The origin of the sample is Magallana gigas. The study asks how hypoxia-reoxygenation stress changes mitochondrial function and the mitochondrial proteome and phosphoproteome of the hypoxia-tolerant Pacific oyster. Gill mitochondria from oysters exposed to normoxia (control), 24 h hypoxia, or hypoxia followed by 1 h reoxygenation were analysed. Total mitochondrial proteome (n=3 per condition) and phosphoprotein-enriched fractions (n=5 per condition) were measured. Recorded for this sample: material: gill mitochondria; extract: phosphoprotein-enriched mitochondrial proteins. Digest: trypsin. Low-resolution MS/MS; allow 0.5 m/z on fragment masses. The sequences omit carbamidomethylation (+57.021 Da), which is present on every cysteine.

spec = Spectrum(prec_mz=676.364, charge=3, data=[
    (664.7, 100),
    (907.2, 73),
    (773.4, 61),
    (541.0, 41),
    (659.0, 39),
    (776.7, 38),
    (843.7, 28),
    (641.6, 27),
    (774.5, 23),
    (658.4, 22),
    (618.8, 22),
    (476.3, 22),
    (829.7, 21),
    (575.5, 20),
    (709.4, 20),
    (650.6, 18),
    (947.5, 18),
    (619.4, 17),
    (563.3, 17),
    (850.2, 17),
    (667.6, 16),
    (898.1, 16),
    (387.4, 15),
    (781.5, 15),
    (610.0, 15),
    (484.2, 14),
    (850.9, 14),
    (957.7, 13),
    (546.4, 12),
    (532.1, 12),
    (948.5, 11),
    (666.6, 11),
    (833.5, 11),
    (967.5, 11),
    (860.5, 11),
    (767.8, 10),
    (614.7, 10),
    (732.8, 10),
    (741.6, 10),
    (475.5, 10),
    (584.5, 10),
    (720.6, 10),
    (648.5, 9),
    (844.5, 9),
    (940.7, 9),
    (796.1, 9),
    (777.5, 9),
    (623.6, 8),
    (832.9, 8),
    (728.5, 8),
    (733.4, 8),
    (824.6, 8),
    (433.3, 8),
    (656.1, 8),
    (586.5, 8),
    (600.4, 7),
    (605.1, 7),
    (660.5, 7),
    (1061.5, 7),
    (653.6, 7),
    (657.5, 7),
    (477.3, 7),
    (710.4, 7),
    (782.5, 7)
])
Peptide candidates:
1. QPSNLQIWLSSPISGPFR, 0.90
Mods: none; Chemical formula: C93H143N25O26; Calculated mass: 2026.0636 Da; Matched intensity: 32%; Source protein: ferroxidase (A0A8W8I1J6); Residues: 113-130; Observed mass: 2026.070 Da
Explained peaks: y7 at 773.4, b9^2+ at 541.0, b14^2+ at 776.7, y7 iso1 at 774.5, y6-H2O at 658.4, y4 at 476.3, b10-H2O^2+ at 575.5, y9 at 947.5, y5 at 563.3, y7^2+ at 387.4, b7 at 781.5, y9 iso1 at 948.5, b8 at 967.5, y8 at 860.5, b10^2+ at 584.5, y4 iso1 at 477.3, b7 iso1 at 782.5